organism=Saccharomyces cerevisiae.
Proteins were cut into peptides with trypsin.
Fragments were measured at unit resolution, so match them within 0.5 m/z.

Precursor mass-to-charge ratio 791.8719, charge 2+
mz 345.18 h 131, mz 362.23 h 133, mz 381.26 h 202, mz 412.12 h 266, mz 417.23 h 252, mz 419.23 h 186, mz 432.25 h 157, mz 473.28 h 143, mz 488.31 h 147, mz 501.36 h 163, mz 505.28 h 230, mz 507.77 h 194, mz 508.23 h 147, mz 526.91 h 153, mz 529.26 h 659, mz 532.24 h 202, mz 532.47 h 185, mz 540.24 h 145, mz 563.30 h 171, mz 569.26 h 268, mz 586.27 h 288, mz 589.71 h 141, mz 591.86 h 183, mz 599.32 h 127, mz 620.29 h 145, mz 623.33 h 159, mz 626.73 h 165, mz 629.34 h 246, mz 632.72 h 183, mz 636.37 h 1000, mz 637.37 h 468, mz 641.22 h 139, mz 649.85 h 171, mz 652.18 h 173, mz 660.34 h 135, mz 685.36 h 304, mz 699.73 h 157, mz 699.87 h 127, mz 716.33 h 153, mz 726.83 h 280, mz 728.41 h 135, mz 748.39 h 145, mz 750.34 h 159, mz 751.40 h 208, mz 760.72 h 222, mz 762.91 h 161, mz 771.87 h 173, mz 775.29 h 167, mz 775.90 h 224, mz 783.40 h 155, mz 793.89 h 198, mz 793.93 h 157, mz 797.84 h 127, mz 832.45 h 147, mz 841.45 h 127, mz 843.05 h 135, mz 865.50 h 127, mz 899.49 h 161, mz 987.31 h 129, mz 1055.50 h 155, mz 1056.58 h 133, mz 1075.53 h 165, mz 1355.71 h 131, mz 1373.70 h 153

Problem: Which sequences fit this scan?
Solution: SPTENGVFDPASYAK 99%

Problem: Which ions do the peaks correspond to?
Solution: 381.26 [y3]; 501.36 [a5]; 529.26 [b5]; 569.26 [b6-NH3]; 586.27 [b6]; 636.37 [y6]; 637.37 [y6 iso1]; 685.36 [b7]; 699.87 [y13++]; 748.39 [y14++]; 751.40 [y7]; 832.45 [b8]

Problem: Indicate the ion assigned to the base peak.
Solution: m/z 636.37 represents y6, namely the last 6 residues (PASYAK), charge 1+.

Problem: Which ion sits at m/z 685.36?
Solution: That peak, m/z 685.36, is b7: the first 7 residues (SPTENGV), charge 1+.

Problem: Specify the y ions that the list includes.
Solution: y3, y6, y7, y13 and y14.

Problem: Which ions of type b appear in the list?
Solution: b5, b6, b7 and b8.